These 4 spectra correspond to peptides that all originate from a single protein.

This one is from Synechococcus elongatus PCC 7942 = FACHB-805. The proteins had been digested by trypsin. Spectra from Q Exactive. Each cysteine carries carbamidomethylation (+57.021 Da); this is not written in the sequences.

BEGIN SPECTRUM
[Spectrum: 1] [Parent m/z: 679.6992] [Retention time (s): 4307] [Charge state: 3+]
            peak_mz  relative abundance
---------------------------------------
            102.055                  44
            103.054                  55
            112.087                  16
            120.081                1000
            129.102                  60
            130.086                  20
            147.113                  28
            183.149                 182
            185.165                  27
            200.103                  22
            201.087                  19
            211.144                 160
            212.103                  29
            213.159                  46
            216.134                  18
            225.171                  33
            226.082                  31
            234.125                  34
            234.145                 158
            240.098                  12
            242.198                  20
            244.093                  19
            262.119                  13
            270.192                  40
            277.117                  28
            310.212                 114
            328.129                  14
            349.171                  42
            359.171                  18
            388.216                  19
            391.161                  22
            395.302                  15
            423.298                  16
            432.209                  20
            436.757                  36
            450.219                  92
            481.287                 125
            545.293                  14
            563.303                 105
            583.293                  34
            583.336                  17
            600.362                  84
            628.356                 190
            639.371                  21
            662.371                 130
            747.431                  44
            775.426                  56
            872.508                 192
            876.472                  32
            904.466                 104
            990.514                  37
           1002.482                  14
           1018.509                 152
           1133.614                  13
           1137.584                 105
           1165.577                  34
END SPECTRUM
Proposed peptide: RLPNFFENFPIVLTDSK (0.99)
Explained peaks:
y1+: 147.11
y2+: 234.15
y3+: 349.17
y4+: 450.22
y5+: 563.30
y6+: 662.37
y8+: 872.51
y8++: 436.76
y10+: 1133.61
b2+: 270.19
b4+: 481.29
b5+: 628.36
b6+: 775.43
b6++: 388.22
b7+: 904.47
b8+: 1018.51
b9+: 1165.58
b9++: 583.29
y1-H2O+: 129.10
y1-NH3+: 130.09
y2-H2O+: 216.13
y4-H2O+: 432.21
y5-H2O+: 545.29
a2+: 242.20
a5+: 600.36
a6+: 747.43
a7+: 876.47
a8+: 990.51
a9+: 1137.58
int. LP-CO: 183.15
int. IV-CO: 185.17
int. LP: 211.14
int. PN: 212.10
int. IV: 213.16
int. EN-H2O: 226.08
int. NF-CO: 234.13
int. EN: 244.09
int. NF: 262.12
int. FE: 277.12
int. PIV: 310.21
int. PNF: 359.17
int. FEN: 391.16
int. PIVL: 423.30
int. PIVLTD: 639.37
E immonium: 102.06
R-NH3 immonium: 112.09
F immonium: 120.08

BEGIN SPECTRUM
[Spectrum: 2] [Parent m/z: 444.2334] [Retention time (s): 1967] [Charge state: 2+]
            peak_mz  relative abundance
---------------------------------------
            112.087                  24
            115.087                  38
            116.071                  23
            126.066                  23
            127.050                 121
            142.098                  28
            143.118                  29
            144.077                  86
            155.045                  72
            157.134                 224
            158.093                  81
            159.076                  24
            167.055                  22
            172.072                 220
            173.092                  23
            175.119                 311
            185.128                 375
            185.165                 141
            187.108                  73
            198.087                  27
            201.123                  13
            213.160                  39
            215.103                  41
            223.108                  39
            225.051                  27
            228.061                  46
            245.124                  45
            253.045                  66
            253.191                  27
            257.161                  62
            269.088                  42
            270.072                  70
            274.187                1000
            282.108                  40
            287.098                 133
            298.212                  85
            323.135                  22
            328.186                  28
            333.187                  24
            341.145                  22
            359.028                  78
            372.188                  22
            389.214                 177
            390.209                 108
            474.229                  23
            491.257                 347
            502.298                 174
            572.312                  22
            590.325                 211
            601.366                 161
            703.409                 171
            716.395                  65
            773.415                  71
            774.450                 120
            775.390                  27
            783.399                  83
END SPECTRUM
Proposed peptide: NGDVLDVR (0.99)
Explained peaks:
y1+: 175.12
y2+: 274.19
y3+: 389.21
y4+: 502.30
y5+: 601.37
y6+: 716.40
y7+: 773.42
b2+: 172.07
b3+: 287.10
y1-NH3+: 158.09
y2-NH3+: 257.16
y3-NH3+: 372.19
b2-NH3+: 155.05
b3-H2O+: 269.09
b3-NH3+: 270.07
a2+: 144.08
int. VL-CO: 185.17
int. DV-CO: 187.11
int. VL: 213.16
int. DV: 215.10
int. DVL: 328.19
R-NH3 immonium: 112.09

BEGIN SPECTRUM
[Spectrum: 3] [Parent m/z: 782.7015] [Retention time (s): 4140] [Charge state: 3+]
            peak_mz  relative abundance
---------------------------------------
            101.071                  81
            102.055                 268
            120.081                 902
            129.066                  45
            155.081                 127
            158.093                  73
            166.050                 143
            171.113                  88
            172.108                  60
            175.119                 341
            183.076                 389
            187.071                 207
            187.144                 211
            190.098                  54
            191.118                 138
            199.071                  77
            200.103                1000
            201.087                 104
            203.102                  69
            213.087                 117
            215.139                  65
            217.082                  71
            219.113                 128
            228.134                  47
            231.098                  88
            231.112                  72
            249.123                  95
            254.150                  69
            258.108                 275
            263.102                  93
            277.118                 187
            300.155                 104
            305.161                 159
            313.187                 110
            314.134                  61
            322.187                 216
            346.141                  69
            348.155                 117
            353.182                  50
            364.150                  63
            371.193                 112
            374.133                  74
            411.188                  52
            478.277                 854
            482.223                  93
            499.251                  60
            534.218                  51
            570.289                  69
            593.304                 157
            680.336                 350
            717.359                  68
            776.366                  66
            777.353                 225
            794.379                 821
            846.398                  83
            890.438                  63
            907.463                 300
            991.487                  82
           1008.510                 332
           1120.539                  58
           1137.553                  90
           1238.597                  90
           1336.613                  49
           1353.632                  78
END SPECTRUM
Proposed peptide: AQLGEAFEFDTETLNSDGVFR (0.99)
Explained peaks:
y1+: 175.12
y2+: 322.19
y4+: 478.28
y5+: 593.30
y6+: 680.34
y7+: 794.38
y8+: 907.46
y9+: 1008.51
y10+: 1137.55
y11+: 1238.60
y12+: 1353.63
b2+: 200.10
b3+: 313.19
b5+: 499.25
b6+: 570.29
b7+: 717.36
b8+: 846.40
y1-NH3+: 158.09
y2-NH3+: 305.16
y7-H2O+: 776.37
y7-NH3+: 777.35
y8-NH3+: 890.44
y9-NH3+: 991.49
y12-NH3+: 1336.61
b2-NH3+: 183.08
b4-NH3+: 353.18
b5-NH3+: 482.22
a2+: 172.11
int. LG: 171.11
int. GE: 187.07
int. TL-CO: 187.14
int. AF-CO: 191.12
int. DT-H2O: 199.07
int. EA: 201.09
int. TE-CO: 203.10
int. TE-H2O: 213.09
int. TL: 215.14
int. DT: 217.08
int. AF: 219.11
int. LN: 228.13
int. TE: 231.10
int. FE-CO: 249.12
int. GEA: 258.11
int. FD: 263.10
int. FE: 277.12
int. LGE: 300.16
int. FDT-H2O: 346.14
int. EAF: 348.16
int. FDT: 364.15
int. LGEA: 371.19
int. NSDG: 374.13
Q immonium: 101.07
E immonium: 102.06
F immonium: 120.08

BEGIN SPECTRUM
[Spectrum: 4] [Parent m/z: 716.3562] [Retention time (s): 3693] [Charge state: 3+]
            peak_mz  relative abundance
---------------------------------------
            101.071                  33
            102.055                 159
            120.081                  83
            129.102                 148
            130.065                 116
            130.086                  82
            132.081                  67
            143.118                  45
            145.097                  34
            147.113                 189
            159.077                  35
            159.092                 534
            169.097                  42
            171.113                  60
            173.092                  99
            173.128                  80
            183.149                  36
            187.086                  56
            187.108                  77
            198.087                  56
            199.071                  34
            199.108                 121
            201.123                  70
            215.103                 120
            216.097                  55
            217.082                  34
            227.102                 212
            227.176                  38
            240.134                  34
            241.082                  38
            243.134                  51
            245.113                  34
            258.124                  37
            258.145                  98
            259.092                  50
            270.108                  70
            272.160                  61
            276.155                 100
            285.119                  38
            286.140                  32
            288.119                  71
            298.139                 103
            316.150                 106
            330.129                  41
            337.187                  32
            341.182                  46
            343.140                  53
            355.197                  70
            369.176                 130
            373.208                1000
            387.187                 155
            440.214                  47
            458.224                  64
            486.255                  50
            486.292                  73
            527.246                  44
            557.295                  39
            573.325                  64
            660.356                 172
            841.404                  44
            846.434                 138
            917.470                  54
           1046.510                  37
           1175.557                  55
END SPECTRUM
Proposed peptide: VDTAVASGASLEEAWSSIPEK (0.99)
Explained peaks:
y1+: 147.11
y2+: 276.16
y3+: 373.21
y3++: 187.11
y4+: 486.29
y5+: 573.33
y6+: 660.36
y7+: 846.43
y8+: 917.47
y9+: 1046.51
y10+: 1175.56
b2+: 215.10
b3+: 316.15
b4+: 387.19
b5+: 486.26
b6+: 557.30
y1-H2O+: 129.10
y1-NH3+: 130.09
y2-H2O+: 258.15
y3-H2O+: 355.20
b3-H2O+: 298.14
b4-H2O+: 369.18
b10-H2O+: 841.40
int. AV-CO: 143.12
int. TA-CO: 145.10
int. AS: 159.08
int. AV: 171.11
int. TA: 173.09
int. SL-CO: 173.13
int. ASG-H2O: 198.09
int. DT-H2O: 199.07
int. PE-CO: 199.11
int. SL: 201.12
int. ASG: 216.10
int. DT: 217.08
int. PE: 227.10
int. EE-H2O: 241.08
int. LE: 243.13
int. AW: 258.12
int. EE: 259.09
int. DTA-H2O: 270.11
int. TAV: 272.16
int. DTA: 288.12
int. EEA: 330.13
E immonium: 102.06
W immonium: 159.09

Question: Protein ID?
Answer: Photosystem II CP47 reaction center protein (psbB, P31094).

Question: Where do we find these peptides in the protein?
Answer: VDTAVASGASLEEAWSSIPEK (288-308), NGDVLDVR (350-357), RLPNFFENFPIVLTDSK (358-374), AQLGEAFEFDTETLNSDGVFR (424-444).

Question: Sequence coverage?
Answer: They account for 67 of the protein's 508 residues (13%).